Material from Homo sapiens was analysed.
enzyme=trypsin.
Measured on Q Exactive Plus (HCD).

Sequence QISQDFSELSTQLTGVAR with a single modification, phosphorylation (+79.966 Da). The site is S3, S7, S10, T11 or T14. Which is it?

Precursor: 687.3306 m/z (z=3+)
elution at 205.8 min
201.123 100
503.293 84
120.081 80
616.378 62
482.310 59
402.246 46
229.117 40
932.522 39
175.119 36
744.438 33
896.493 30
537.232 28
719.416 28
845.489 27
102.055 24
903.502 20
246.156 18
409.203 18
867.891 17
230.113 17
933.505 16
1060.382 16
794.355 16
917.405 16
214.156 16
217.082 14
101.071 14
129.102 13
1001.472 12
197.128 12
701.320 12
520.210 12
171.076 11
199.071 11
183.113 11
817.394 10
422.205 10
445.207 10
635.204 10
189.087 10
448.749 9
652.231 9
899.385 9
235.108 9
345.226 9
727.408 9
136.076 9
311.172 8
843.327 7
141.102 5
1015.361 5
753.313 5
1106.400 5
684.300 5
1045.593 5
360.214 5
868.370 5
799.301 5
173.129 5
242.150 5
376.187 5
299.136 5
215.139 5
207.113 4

With the modification at S3, the peptide reads QIS(ph)QDFSELSTQLTGVAR. When tested against b5 at 652.231 and b6 at 799.301, the placement at S3 holds and the placement at S7 does not. The ion evidence from b5 at 652.231, y9 at 932.522 and y10 at 1045.593 matches a modified S3 and not a modification on S10. S3 fits b5 at 652.231, y8 at 845.489 and y9 at 932.522; the alternative, T11, fails to.

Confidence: 98%
Annotation:
175.119: y1 +R
246.156: y2 +A
345.226: y3 +V
402.246: y4 +G
503.293: y5 +T
616.378: y6 +L
744.438: y7 +Q
845.489: y8 +T
932.522: y9 +S
1045.593: y10 +L
242.150: b2 +QI
652.231: b5 +S(ph)QD
799.301: b6 +F
727.408: y7-NH3
311.172: b3-H3PO4
635.204: b5-NH3
701.320: b6-H3PO4
917.405: b8-H3PO4
101.071: a1
214.156: a2
171.076: internal-ST-H2O
173.129: internal-LS-CO
183.113: internal-LS-H2O
189.087: internal-ST
197.128: internal-LT-H2O
199.071: internal-SE-H2O
201.123: internal-LS
207.113: internal-FS-CO
215.139: internal-LT
217.082: internal-SE
230.113: internal-TQ
235.108: internal-FS
102.055: Imm-E
120.081: Imm-F